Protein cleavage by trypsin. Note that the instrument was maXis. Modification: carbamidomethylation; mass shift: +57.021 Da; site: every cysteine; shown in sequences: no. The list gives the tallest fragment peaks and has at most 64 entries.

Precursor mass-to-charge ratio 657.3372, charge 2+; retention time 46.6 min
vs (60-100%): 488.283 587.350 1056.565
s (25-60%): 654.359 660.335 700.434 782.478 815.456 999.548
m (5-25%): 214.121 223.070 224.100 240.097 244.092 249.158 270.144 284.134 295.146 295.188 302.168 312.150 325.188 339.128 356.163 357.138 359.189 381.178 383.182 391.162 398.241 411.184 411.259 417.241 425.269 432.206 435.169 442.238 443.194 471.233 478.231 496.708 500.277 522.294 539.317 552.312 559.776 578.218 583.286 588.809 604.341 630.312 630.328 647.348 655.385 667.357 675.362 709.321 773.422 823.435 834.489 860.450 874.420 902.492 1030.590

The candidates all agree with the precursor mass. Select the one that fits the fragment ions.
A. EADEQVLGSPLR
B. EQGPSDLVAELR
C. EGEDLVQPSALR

Answer: B
b and y ions with a match: 0 for A, 9 for B and 0 for C.

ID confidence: high
Fragment annotation:
240.097: b2-H2O
357.138: internal-GPSD
417.241: y3
488.283: y4
500.277: y9++
587.350: y5
700.434: y6
709.321: b7-H2O
815.456: y7
902.492: y8
999.548: y9
1056.565: y10